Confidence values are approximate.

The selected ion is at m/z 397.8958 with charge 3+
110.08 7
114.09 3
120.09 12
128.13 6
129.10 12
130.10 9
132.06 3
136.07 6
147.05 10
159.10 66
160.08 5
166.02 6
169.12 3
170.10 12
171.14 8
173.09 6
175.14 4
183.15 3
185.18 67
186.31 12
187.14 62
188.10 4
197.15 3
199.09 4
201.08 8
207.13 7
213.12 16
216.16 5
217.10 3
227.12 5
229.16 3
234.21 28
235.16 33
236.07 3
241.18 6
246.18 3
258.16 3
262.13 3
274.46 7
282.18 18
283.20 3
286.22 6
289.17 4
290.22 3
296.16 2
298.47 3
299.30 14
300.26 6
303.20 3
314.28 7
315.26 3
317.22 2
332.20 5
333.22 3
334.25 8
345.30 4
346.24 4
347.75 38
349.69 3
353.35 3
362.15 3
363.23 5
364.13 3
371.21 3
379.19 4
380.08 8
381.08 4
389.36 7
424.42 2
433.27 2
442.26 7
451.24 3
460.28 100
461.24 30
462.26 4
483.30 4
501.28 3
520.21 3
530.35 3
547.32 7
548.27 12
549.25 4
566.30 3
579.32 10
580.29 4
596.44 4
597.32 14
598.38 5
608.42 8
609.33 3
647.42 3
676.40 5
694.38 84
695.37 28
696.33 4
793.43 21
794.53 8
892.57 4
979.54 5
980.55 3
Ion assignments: 147.05: y1, 234.21: y2, 363.23: y3, 460.28: y4, 597.32: y5, 299.30: y5++, 694.38: y6, 347.75: y6++, 793.43: y7, 892.57: y8, 979.54: y9, 213.12: b2, 129.10: y1-H2O, 216.16: y2-H2O, 442.26: y4-H2O, 579.32: y5-H2O, 282.18: b3-H2O, 185.18: a2, 110.08: H immonium, 461.24: y4 isotope, 598.38: y5 isotope, 695.37: y6 isotope, 794.53: y7 isotope, 980.55: y9 isotope
Peptide: VLSVVPHPESK, probability 0.99
Chemical formula: C54H90N14O16 | Backbone bonds with an ion: 9 of 10 | Protein match: Phenylalanine--tRNA ligase beta subunit (pheT, B8I1X1) | Residues the ladder does not order: V1-L2

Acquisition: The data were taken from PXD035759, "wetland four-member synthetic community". The proteins had been digested by trypsin. MS instrument: LTQ Orbitrap Elite | fragmentation: HCD. MS2 resolution: low (0.5 m/z tolerance).